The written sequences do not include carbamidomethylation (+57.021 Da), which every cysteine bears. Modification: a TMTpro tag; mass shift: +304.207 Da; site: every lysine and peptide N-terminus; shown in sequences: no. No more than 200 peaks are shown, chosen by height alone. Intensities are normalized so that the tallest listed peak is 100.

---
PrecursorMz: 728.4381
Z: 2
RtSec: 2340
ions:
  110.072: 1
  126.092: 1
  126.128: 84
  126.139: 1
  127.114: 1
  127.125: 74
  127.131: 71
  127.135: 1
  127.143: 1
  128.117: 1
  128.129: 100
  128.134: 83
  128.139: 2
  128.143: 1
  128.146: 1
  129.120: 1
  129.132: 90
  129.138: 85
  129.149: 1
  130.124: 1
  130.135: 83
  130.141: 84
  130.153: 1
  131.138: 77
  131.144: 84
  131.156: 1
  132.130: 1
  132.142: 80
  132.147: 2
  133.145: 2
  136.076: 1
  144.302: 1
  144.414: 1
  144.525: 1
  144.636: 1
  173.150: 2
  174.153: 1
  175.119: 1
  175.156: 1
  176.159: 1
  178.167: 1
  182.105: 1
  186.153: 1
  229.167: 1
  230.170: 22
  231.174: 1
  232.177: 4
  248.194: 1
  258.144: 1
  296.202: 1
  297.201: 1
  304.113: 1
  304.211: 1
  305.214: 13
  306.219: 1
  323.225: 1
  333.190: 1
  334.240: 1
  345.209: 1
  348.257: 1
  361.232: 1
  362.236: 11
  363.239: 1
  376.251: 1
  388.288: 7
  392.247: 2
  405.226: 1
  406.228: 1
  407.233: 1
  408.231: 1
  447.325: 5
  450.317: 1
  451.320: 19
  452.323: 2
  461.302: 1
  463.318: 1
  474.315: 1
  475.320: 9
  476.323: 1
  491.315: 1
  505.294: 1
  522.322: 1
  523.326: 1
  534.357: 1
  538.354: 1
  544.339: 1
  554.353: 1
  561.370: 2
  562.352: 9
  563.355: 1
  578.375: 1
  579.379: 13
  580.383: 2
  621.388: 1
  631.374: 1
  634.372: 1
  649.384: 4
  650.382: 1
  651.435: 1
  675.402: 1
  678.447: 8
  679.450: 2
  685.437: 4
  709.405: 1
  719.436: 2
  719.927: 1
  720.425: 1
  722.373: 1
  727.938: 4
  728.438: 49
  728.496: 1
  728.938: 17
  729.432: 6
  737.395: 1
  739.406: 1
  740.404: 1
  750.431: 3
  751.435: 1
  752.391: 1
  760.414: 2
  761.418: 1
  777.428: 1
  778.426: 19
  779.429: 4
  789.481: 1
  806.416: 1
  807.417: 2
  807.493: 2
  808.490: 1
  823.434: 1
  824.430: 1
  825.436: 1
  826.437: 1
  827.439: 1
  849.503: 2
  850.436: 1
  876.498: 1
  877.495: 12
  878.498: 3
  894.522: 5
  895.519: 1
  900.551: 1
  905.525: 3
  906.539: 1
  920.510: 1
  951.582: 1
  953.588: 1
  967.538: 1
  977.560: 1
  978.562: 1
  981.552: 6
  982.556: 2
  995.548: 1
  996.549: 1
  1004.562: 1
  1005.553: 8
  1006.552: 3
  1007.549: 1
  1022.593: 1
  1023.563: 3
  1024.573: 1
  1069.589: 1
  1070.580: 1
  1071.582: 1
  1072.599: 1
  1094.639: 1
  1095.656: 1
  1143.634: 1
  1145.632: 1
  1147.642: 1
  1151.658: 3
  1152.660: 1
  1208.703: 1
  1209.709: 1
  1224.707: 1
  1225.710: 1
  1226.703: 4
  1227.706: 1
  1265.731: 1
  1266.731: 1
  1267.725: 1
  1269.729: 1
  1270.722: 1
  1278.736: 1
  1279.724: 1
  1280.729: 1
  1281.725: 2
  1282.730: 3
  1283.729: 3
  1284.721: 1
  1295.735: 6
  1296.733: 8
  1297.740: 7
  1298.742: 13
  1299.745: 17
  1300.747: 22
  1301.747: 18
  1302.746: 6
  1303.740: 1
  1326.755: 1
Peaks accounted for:
451.320: y1 +K
579.379: y2 +Q
678.447: y3 +V
807.493: y4 +E
894.522: y5 +S
981.552: y6 +S
1094.639: y7 +I
362.236: b1 +G
475.320: b2 +I
562.352: b3 +S
649.384: b4 +S
778.426: b5 +E
877.495: b6 +V
1005.553: b7 +Q
561.370: y2-18
789.481: y4-18
544.339: b3-18
631.374: b4-18
760.414: b5-18
334.240: a1
447.325: a2
534.357: a3
621.388: a4
750.431: a5
849.503: a6
977.560: a7
719.436: p-18^2
719.927: p-17^2
728.438: p^2
304.113: SSE internal
305.214: whole tag
126.128: reporter ion
127.125: reporter ion
127.131: reporter ion
127.135: reporter ion
128.129: reporter ion
128.134: reporter ion
128.139: reporter ion
128.143: reporter ion
129.132: reporter ion
129.138: reporter ion
130.135: reporter ion
130.141: reporter ion
131.138: reporter ion
131.144: reporter ion
132.142: reporter ion
132.147: reporter ion
133.145: reporter ion
306.219: whole tag M+1
363.239: b1 M+1
452.323: y1 M+1
476.323: b2 M+1
563.355: b3 M+1
580.383: y2 M+1
650.382: b4 M+1
679.450: y3 M+1
720.425: p-17^2 M+1
728.938: p^2 M+1
751.435: a5 M+1
761.418: b5-18 M+1
779.429: b5 M+1
808.490: y4 M+1
878.498: b6 M+1
895.519: y5 M+1
978.562: a7 M+1
982.556: y6 M+1
1006.552: b7 M+1
1007.549: b7 M+2
Candidate peptides:
* GISSEVQK | 99%
Modified residues: only the fixed ones | Molecular formula: C51[13C]14H112N12[15N]4O20 | Precursor error: +1.8 ppm | Share of listed intensity explained: 83% | Cleavages seen: 7 of 7 | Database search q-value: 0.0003 | Order taken from the database: none

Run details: The sample under study is from Arabidopsis thaliana. Sample conditions: material: seedlings; medium: MS solid medium. Digestion protease: trypsin. Spectra from Q Exactive HF, fragmentation method HCD.